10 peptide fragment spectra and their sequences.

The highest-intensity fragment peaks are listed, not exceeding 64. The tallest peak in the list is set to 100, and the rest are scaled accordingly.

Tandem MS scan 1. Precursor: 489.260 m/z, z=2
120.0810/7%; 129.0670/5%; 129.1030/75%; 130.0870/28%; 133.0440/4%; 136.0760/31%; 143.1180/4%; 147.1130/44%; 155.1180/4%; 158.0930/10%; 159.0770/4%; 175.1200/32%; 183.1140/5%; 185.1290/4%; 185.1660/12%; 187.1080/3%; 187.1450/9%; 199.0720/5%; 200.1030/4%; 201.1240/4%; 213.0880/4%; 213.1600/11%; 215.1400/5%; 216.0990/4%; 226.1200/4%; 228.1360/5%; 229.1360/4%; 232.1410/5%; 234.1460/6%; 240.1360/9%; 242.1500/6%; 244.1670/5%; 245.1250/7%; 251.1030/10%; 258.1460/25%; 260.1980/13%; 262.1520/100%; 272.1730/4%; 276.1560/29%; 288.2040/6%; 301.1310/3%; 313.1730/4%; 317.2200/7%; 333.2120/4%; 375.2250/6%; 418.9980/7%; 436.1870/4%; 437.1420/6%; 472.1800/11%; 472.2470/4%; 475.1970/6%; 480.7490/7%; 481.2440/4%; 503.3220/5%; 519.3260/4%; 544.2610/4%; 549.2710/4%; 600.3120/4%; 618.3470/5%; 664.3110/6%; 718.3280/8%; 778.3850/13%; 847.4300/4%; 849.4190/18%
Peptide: KAC(cam)DSVGIK
Estimated confidence: 99%
Other contenders: none
Modifications: carbamidomethylation on C3
Ion assignments: 147.1130 [y1+] | 260.1980 [y2+] | 317.2200 [y3+] | 503.3220 [y5+] | 618.3470 [y6+] | 778.3850 [y7+] | 849.4190 [y8+] | 475.1970 [b4+] | 718.3280 [b7+] | 129.1030 [y1-H2O+] | 130.0870 [y1-NH3+] | 183.1140 [b2-NH3+] | 480.7490 [prec-NH3++] | 133.0440 [imm C(cam)]

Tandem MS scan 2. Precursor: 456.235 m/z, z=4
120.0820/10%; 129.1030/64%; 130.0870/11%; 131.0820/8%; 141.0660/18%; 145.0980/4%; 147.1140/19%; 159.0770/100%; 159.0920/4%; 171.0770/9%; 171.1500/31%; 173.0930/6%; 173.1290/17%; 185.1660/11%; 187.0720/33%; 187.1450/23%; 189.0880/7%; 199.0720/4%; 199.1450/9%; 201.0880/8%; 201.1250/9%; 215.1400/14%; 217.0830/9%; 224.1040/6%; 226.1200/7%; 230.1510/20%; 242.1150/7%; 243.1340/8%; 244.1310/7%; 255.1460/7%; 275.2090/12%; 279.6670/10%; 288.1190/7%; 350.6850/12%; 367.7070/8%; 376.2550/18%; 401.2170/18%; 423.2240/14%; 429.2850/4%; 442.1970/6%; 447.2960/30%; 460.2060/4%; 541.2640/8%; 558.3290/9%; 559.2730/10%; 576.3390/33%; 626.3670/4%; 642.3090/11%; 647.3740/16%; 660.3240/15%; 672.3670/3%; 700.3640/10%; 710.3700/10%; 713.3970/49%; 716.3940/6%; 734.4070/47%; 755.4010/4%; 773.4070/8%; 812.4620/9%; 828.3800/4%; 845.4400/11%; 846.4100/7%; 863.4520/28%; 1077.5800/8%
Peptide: DATDDKVTIESAEATKK
Estimated confidence: 99%
Other contenders: none
Modifications: none | Protein match: Cytosolic isocitrate dehydrogenase [NADP] (CICDH, Q9SRZ6) | Taxon: Arabidopsis thaliana
Ion assignments: 147.1140 [y1+] | 275.2090 [y2+] | 376.2550 [y3+] | 447.2960 [y4+] | 576.3390 [y5+] | 647.3740 [y6+] | 734.4070 [y7+] | 367.7070 [y7++] | 863.4520 [y8+] | 1077.5800 [y10+] | 187.0720 [b2+] | 288.1190 [b3+] | 559.2730 [b16+++] | 129.1030 [y1-H2O+] | 130.0870 [y1-NH3+] | 429.2850 [y4-H2O+] | 558.3290 [y5-H2O+] | 279.6670 [y5-H2O++] | 716.3940 [y7-H2O+] | 845.4400 [y8-H2O+] | 846.4100 [y8-NH3+] | 423.2240 [y8-H2O++] | 828.3800 [b8-H2O+] | 159.0770 [a2+] | 145.0980 [int. AT-CO] | 173.0930 [int. AT] | 173.1290 [int. VT-CO] | 187.1450 [int. TI-CO] | 189.0880 [int. TD-CO] | 199.0720 [int. TD-H2O] | 201.0880 [int. AE] | 201.1250 [int. VT] | 215.1400 [int. TI] | 217.0830 [int. TD] | 230.1510 [int. TK] | 243.1340 [int. IE] | 244.1310 [int. DK] | 460.2060 [int. TDDK]

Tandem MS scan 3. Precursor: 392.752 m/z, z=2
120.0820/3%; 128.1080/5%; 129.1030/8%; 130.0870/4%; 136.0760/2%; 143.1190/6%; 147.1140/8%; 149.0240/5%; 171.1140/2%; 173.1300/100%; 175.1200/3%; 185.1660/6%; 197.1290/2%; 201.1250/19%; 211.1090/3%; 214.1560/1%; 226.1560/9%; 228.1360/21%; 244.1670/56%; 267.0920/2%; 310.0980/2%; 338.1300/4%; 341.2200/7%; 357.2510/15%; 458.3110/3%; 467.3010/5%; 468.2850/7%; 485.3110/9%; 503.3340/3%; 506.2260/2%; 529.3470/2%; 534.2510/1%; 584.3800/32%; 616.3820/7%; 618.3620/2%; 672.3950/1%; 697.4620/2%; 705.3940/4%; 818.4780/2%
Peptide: SLVQLPK
Estimated confidence: 99%
Other contenders: none
Modifications: none | Protein match: Flavonol 3-O-glucosyltransferase (UGT78D2, Q9LFJ8) | Taxon: Arabidopsis thaliana
Ion assignments: 147.1140 [y1+] | 244.1670 [y2+] | 357.2510 [y3+] | 485.3110 [y4+] | 584.3800 [y5+] | 697.4620 [y6+] | 201.1250 [b2+] | 129.1030 [y1-H2O+] | 130.0870 [y1-NH3+] | 226.1560 [y2-H2O+] | 467.3010 [y4-H2O+] | 468.2850 [y4-NH3+] | 173.1300 [a2+] | 228.1360 [int. VQ] | 341.2200 [int. LVQ]

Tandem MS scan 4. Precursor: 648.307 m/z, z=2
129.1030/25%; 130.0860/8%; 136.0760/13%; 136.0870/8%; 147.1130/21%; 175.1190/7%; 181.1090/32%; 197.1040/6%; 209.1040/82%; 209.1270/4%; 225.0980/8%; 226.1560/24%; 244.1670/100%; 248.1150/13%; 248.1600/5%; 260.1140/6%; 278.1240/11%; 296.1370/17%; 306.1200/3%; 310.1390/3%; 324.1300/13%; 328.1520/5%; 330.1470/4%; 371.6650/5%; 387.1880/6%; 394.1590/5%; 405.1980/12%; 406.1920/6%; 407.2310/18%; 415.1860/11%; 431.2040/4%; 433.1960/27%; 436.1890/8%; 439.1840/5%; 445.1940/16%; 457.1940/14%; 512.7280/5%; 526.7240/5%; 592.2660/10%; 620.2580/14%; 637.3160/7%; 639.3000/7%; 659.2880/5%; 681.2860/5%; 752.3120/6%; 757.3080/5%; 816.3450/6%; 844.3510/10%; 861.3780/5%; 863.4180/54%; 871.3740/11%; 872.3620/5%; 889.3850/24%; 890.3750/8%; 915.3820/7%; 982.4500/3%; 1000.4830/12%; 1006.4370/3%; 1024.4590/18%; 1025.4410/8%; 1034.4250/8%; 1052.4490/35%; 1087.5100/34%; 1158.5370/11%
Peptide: HASHPETEYPK
Estimated confidence: 99%
Other contenders: none
Modifications: none
Ion assignments: 147.1130 [y1+] | 244.1670 [y2+] | 407.2310 [y3+] | 637.3160 [y5+] | 863.4180 [y7+] | 1000.4830 [y8+] | 1087.5100 [y9+] | 1158.5370 [y10+] | 209.1040 [b2+] | 296.1370 [b3+] | 433.1960 [b4+] | 659.2880 [b6+] | 330.1470 [b6++] | 889.3850 [b8+] | 445.1940 [b8++] | 1052.4490 [b9+] | 526.7240 [b9++] | 129.1030 [y1-H2O+] | 130.0860 [y1-NH3+] | 226.1560 [y2-H2O+] | 278.1240 [b3-H2O+] | 415.1860 [b4-H2O+] | 371.6650 [b7-H2O++] | 871.3740 [b8-H2O+] | 436.1890 [b8-H2O++] | 1034.4250 [b9-H2O+] | 181.1090 [a2+] | 405.1980 [a4+] | 1024.4590 [a9+] | 639.3000 [prec-H2O++] | 197.1040 [int. SH-CO] | 225.0980 [int. SH] | 310.1390 [int. PET-H2O] | 328.1520 [int. PET] | 457.1940 [int. PETE] | 620.2580 [int. PETEY] | 136.0760 [imm Y]

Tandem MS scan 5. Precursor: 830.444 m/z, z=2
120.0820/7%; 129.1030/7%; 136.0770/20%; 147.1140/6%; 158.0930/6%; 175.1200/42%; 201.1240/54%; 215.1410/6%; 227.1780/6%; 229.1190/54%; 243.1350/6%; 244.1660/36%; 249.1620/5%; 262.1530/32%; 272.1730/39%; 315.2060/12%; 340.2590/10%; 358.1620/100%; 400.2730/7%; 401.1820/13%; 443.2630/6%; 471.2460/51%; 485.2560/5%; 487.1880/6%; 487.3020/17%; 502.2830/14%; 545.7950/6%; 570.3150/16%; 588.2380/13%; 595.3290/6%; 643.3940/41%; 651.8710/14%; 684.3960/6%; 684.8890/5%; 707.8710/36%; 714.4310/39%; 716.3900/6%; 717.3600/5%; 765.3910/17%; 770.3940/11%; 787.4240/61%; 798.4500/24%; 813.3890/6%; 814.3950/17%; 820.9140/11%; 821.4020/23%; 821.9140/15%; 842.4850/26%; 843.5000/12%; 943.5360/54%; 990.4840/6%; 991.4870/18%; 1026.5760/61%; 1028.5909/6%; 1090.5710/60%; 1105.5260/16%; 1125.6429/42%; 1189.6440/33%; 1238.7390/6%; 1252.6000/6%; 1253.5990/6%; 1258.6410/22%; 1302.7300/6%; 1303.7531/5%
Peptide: DIELVM(ox)TQAGVSKPR
Estimated confidence: 99%
Other contenders: none
Modifications: oxidation on M6
Ion assignments: 175.1200 [y1+] | 272.1730 [y2+] | 400.2730 [y3+] | 487.3020 [y4+] | 643.3940 [y6+] | 714.4310 [y7+] | 842.4850 [y8+] | 943.5360 [y9+] | 1090.5710 [y10+] | 545.7950 [y10++] | 1189.6440 [y11+] | 595.3290 [y11++] | 1302.7300 [y12+] | 651.8710 [y12++] | 716.3900 [y13++] | 229.1190 [b2+] | 358.1620 [b3+] | 471.2460 [b4+] | 570.3150 [b5+] | 717.3600 [b6+] | 158.0930 [y1-NH3+] | 1026.5760 [y10-CH4SO+] | 1125.6429 [y11-CH4SO+] | 707.8710 [y13-NH3++] | 201.1240 [a2+] | 798.4500 [prec-CH4SO++] | 821.9140 [prec-NH3++] | 215.1410 [int. IE-CO] | 243.1350 [int. IE] | 315.2060 [int. VSK]

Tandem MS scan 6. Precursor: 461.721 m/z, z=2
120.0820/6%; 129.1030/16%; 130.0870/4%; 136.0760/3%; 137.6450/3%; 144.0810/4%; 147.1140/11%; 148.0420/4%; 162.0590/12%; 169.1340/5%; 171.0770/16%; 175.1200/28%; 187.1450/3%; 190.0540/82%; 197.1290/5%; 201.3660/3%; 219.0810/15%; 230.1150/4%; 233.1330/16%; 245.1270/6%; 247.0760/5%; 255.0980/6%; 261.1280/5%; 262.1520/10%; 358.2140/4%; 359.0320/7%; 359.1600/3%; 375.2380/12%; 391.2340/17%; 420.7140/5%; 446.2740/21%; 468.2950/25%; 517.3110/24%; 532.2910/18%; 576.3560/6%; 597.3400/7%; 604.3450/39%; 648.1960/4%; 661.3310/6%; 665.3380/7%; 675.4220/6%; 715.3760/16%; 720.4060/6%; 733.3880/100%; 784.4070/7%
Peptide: (ac)-M(ox)ESAALSR
Estimated confidence: 99%
Other contenders: none
Modifications: acetylation on the N-terminus and oxidation on M1
Ion assignments: 175.1200 [y1+] | 262.1520 [y2+] | 375.2380 [y3+] | 446.2740 [y4+] | 517.3110 [y5+] | 604.3450 [y6+] | 733.3880 [y7+] | 190.0540 [b1+] | 245.1270 [y2-NH3+] | 358.2140 [y3-NH3+] | 715.3760 [y7-H2O+] | 255.0980 [b2-CH4SO+] | 162.0590 [a1+] | 230.1150 [int. SAA] | 359.1600 [int. ESAA]

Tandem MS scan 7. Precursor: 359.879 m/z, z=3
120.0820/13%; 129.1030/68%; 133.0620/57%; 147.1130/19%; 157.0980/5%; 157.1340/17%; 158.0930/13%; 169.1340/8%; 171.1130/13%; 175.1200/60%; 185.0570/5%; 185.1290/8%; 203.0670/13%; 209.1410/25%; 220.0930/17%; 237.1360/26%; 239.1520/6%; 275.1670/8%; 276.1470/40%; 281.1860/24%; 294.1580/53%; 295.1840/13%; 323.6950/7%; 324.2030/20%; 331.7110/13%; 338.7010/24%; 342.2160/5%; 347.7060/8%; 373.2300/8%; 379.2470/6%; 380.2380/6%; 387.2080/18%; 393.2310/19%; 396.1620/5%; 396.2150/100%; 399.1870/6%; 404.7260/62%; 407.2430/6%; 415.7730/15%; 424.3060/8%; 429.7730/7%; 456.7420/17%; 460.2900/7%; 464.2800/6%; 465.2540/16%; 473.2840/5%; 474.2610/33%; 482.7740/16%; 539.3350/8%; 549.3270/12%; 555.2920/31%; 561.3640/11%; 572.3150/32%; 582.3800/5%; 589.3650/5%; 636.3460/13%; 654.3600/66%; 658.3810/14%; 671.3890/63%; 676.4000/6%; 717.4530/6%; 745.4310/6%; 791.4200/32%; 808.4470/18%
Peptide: IGVHVRPVSN
Estimated confidence: 99%
Other contenders: none
Modifications: none | Protein match: PYK10-binding protein 2 (PBP2, O04313) | Taxon: Arabidopsis thaliana
Ion assignments: 133.0620 [y1+] | 220.0930 [y2+] | 572.3150 [y5+] | 671.3890 [y6+] | 808.4470 [y7+] | 404.7260 [y7++] | 482.7740 [y9++] | 171.1130 [b2+] | 407.2430 [b4+] | 331.7110 [b6++] | 380.2380 [b7++] | 429.7730 [b8++] | 473.2840 [b9++] | 203.0670 [y2-NH3+] | 399.1870 [y4-NH3+] | 555.2920 [y5-NH3+] | 654.3600 [y6-NH3+] | 791.4200 [y7-NH3+] | 396.2150 [y7-NH3++] | 474.2610 [y9-NH3++] | 464.2800 [b9-H2O++] | 379.2470 [a4+] | 129.1030 [int. GV-CO] | 157.0980 [int. GV] | 209.1410 [int. VH-CO] | 237.1360 [int. VH] | 294.1580 [int. GVH]

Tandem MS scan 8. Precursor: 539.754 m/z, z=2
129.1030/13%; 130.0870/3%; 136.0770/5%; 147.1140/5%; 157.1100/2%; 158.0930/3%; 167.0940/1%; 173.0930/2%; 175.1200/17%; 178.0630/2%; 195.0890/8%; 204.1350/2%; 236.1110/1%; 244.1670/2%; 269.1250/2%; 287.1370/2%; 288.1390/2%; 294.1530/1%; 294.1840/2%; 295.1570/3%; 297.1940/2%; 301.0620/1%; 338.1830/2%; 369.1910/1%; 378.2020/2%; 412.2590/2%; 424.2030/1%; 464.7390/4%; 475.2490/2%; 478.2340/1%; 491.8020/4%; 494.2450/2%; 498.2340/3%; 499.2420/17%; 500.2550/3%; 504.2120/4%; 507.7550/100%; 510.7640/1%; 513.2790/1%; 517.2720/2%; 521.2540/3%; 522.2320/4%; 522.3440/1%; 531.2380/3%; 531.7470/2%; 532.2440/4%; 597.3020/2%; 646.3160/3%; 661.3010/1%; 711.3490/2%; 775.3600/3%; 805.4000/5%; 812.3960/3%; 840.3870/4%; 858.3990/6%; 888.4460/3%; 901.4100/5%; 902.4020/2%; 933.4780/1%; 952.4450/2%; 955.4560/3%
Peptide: RM(ox)EEVNER
Estimated confidence: 90%
Other contenders: none
Modifications: oxidation on M2
Ion assignments: 175.1200 [y1+] | 517.2720 [y4+] | 646.3160 [y5+] | 775.3600 [y6+] | 661.3010 [b5+] | 157.1100 [y1-H2O+] | 158.0930 [y1-NH3+] | 287.1370 [y2-NH3+] | 500.2550 [y4-NH3+] | 858.3990 [y7-CH4SO+] | 369.1910 [b3-CH4SO+] | 498.2340 [b4-CH4SO+] | 597.3020 [b5-CH4SO+] | 711.3490 [b6-CH4SO+] | 840.3870 [b7-CH4SO+] | 507.7550 [prec-CH4SO++] | 531.2380 [prec-NH3++]

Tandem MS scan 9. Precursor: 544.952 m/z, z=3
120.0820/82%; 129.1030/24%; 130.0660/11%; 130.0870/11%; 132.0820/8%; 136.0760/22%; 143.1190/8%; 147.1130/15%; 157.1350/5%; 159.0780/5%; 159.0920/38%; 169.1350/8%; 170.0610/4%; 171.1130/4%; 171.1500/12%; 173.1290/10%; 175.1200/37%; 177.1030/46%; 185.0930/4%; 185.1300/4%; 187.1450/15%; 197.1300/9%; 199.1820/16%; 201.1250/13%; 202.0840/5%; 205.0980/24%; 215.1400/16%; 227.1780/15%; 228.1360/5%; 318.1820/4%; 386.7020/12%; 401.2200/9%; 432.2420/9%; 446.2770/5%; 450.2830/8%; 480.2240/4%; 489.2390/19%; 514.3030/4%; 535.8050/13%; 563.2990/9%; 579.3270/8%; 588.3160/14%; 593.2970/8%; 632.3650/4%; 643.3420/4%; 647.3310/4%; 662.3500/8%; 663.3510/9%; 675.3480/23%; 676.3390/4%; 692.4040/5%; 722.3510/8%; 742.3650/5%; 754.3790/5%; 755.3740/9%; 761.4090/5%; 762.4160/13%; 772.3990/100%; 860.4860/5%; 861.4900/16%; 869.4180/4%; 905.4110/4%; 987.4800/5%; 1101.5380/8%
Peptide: GFLTINSQPSVNAER
Estimated confidence: 99%
Other contenders: none
Modifications: none
Ion assignments: 175.1200 [y1+] | 489.2390 [y4+] | 588.3160 [y5+] | 675.3480 [y6+] | 772.3990 [y7+] | 386.7020 [y7++] | 987.4800 [y9+] | 1101.5380 [y10+] | 205.0980 [b2+] | 318.1820 [b3+] | 754.3790 [y7-H2O+] | 755.3740 [y7-NH3+] | 401.2200 [b4-H2O+] | 514.3030 [b5-H2O+] | 177.1030 [a2+] | 185.0930 [int. PS] | 187.1450 [int. LT-CO] | 197.1300 [int. LT-H2O] | 202.0840 [int. NS] | 215.1400 [int. LT] | 228.1360 [int. IN] | 120.0820 [imm F]

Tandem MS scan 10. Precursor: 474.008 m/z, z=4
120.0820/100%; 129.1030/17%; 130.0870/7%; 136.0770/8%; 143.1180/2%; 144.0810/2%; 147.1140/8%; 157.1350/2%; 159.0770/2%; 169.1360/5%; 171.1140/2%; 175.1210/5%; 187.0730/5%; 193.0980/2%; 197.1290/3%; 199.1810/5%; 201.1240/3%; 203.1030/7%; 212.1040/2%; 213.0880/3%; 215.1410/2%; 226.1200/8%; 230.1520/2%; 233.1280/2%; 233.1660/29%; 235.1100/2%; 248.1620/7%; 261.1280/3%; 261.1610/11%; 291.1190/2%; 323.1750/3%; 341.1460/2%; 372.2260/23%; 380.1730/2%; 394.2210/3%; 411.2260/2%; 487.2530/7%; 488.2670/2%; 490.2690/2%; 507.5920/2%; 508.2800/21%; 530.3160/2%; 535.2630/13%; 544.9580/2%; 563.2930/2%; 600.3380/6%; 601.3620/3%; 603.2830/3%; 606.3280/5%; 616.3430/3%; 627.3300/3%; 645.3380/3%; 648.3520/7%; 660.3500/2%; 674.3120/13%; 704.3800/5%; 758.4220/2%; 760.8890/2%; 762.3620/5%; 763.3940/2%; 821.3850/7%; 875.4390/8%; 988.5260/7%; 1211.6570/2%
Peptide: FLLGNHPNELLHPYTK
Estimated confidence: 99%
Other contenders: none
Modifications: none
Ion assignments: 147.1140 [y1+] | 248.1620 [y2+] | 411.2260 [y3+] | 508.2800 [y4+] | 645.3380 [y5+] | 323.1750 [y5++] | 758.4220 [y6+] | 1211.6570 [y10+] | 606.3280 [y10++] | 544.9580 [y14+++] | 261.1610 [b2+] | 129.1030 [y1-H2O+] | 130.0870 [y1-NH3+] | 230.1520 [y2-H2O+] | 490.2690 [y4-H2O+] | 627.3300 [y5-H2O+] | 233.1660 [a2+] | 143.1180 [int. LG-CO] | 171.1140 [int. LG] | 212.1040 [int. PN] | 341.1460 [int. PNE] | 704.3800 [int. PNELLH] | 120.0820 [imm F] | 136.0770 [imm Y]

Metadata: Organism(s): Arabidopsis thaliana. Protease used: trypsin. Recorded on Q Exactive.